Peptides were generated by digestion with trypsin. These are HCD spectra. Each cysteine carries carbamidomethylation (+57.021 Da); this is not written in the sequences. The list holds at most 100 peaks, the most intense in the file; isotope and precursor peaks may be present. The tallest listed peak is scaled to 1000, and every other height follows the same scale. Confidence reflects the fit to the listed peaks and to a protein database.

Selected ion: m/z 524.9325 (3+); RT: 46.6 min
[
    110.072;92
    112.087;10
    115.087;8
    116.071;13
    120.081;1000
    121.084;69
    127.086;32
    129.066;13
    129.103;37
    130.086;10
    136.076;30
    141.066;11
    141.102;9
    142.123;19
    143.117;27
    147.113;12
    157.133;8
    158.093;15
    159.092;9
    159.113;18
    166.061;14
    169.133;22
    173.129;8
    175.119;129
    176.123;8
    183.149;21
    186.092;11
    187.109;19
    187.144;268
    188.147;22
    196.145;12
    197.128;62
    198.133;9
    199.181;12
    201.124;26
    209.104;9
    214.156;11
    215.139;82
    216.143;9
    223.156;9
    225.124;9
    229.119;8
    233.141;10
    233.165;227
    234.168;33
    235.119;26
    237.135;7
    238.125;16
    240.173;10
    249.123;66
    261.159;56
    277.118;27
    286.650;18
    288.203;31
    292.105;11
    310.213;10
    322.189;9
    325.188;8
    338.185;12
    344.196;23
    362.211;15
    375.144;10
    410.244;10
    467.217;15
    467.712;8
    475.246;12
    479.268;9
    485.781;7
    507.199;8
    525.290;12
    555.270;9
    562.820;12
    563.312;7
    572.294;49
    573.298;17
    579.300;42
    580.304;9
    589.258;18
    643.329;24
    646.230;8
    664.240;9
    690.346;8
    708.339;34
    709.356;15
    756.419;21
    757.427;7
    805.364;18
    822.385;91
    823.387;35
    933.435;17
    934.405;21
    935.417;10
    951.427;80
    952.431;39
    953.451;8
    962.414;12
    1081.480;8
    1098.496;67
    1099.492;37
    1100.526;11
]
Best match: FLTLFENEN[Ammonia-loss]GHIR (confidence 70%)
Observed mass: 1571.776 Da
Marked peaks: 120.081 imm F, 187.144 internal LT-28, 233.165 a2, 175.119 y1, 110.072 imm H, 822.385 y7, 215.139 internal LT, 951.427 y8, 121.084 imm F M+1, 1098.496 y9, 249.123 internal FE-28, 197.128 internal LT-18, 261.159 b2, 579.300 y5, 952.431 y8 M+1, 1099.492 y9 M+1, 823.387 y7 M+1, 708.339 y6, 234.168 a2 M+1, 288.203 y2, 277.118 internal FE, 344.196 b3-18, 188.147 internal LT-28 M+1, 934.405 y8-17, 805.364 y7-17, 467.217 y8-18^2, 158.093 y1-17, 362.211 b3, 292.105 internal N[Ammonia-loss]GH, 112.087 imm R-17, 198.133 internal LT-18 M+1, 216.143 internal LT M+1, 580.304 y5 M+1, 176.123 y1 M+1